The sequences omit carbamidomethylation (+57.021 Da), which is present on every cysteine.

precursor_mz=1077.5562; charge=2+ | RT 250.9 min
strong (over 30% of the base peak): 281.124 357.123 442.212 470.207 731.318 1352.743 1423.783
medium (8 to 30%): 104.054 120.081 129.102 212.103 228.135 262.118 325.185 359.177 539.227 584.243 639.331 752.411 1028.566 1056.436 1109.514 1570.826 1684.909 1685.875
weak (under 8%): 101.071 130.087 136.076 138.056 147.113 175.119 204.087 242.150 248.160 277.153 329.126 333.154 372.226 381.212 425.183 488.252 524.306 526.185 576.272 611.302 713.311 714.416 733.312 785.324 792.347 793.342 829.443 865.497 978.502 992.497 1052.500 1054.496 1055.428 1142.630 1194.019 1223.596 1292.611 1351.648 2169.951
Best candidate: (pyro)-QNMINFAPNIYILDYLTK (near certain, 99%)
PTMs: cyclisation to pyroglutamate on the N-terminus; Formula: C101H152N22O28S; Theoretical neutral mass: 2153.0867 Da; Share of listed intensity explained: 77%; Backbone bonds with an ion: 12 of 17; Protein match: CD109 antigen (CD109, Q6YHK3); Protein positions: 924-941; Organism: Homo sapiens; Measured neutral mass: 2153.098 Da; Order not shown by the fragments: Q1-M3, P8-I10, Y15-L16
Marked peaks: [(101.071, "imm. Q"), (104.054, "imm. M"), (120.081, "imm. F"), (129.102, "y1-H2O+"), (130.087, "y1-NH3+"), (136.076, "imm. Y"), (147.113, "y1+"), (212.103, "PN internal"), (228.135, "IN internal"), (248.160, "y2+"), (262.118, "NF internal"), (277.153, "IY internal"), (325.185, "PNI internal"), (329.126, "a3+"), (333.154, "NFA internal"), (357.123, "b3+"), (359.177, "NMI internal"), (442.212, "a4+"), (470.207, "b4+"), (488.252, "PNIY internal"), (524.306, "y4+"), (584.243, "b5+"), (639.331, "y5+"), (713.311, "b6-H2O+"), (714.416, "PNIYIL internal"), (731.318, "b6+"), (752.411, "y6+"), (785.324, "b7-NH3+"), (865.497, "y7+"), (1028.566, "y8+"), (1109.514, "b10-NH3+"), (1352.743, "y11+"), (1423.783, "y12+"), (1684.909, "y14+")]

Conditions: Sampled organism(s): Homo sapiens. Recorded for this sample: material: cell line; strain: TOV112DR. Fragmentation technique: HCD.